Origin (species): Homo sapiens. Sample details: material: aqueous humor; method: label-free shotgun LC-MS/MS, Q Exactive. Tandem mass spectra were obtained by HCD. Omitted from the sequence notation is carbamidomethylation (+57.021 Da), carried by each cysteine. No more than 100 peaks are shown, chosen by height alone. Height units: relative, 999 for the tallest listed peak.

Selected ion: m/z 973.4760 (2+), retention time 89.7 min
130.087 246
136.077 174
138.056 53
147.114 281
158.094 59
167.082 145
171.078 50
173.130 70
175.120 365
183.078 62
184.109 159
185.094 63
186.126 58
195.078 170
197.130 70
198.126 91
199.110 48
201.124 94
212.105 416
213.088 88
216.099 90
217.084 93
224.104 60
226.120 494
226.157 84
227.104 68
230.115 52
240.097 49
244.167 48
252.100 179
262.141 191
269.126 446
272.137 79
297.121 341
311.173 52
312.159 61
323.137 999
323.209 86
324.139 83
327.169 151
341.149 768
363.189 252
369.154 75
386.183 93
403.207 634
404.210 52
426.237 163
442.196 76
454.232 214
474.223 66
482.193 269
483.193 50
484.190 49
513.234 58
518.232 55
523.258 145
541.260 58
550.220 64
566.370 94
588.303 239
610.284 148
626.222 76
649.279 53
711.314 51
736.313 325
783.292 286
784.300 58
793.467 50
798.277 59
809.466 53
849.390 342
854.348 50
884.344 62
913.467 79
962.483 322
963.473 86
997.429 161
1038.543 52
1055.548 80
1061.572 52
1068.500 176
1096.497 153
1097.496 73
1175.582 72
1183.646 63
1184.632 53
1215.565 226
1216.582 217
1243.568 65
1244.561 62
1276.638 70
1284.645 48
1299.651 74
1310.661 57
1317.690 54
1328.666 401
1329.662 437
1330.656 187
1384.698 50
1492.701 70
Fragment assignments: y_1 +R (175.120) | y_3 +NN (403.207) | y_4 +D (518.232) | y_5 +M (649.279) | y_6 +S (736.313) | y_7 +L (849.390) | y_8 +I (962.483) | y_10 +NV (1175.582) | y_10^2+ (588.303) | y_11 +T (1276.638) | y_13 +SE (1492.701) | b_2 +[-17.0265]-QT (213.088) | b_3 +Q (341.149) | b_4 +I (454.232) | b_5 +S (541.260) | y_1-NH3 (158.094) | y_2-NH3 (272.137) | y_3-NH3 (386.183) | b_2-H2O (195.078) | b_3-H2O (323.137) | b_5-H2O (523.258) | a_2 (185.094) | a_4 (426.237) | b_3-H2O isotope (324.139) | y_3 isotope (404.210)
Candidates:
- [-17.0265]-QTQISETNVILSMDNNR | 99%
Modified residues: cyclisation to pyroglutamate on the N-terminus | Molecular formula: C79H132N24O31S | Monoisotopic mass: 1944.9211 Da | Error: +8.4 ppm | Intensity explained: 37% | Bonds covered: 13 of 16 | Measured neutral mass: 1944.937 Da | Stretches of unproven order: Q1-T2, N8-V9